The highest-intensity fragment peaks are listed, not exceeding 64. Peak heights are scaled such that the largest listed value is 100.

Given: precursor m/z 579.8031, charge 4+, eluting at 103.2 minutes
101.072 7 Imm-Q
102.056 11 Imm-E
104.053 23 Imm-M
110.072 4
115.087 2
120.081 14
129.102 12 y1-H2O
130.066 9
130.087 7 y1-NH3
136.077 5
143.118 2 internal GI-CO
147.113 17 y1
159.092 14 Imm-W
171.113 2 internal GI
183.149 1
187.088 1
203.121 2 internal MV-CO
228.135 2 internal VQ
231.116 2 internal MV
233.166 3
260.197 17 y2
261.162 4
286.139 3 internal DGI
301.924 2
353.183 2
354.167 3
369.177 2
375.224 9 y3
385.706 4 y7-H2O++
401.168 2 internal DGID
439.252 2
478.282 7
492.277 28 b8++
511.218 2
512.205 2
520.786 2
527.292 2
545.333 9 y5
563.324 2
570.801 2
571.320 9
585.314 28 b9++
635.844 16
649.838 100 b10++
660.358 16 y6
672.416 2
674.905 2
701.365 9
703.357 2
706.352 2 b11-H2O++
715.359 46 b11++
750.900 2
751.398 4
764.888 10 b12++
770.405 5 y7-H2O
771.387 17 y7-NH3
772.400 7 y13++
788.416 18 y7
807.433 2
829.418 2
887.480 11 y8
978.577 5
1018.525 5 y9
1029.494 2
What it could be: {"RLREMSPLWEMVQDGIDLK": 0.99}
Mods: none; Theoretical neutral mass: 2315.1766 Da; Intensity explained: 77%; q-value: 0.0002; Order not shown by the fragments: R1-S6, P7-L8, G15-I16

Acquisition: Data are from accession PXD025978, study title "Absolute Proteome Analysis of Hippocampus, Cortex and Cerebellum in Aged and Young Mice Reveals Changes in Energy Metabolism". Material from Mus musculus was analysed. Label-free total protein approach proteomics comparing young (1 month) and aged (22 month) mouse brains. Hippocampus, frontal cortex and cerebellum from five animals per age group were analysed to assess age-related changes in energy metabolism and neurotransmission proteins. Recorded for this sample: strain: C57BL/10J; extract: SDS lysate, MED FASP LysC and trypsin digest. enzyme=trypsin. Mass spectrometer Q Exactive HF, fragmentation HCD.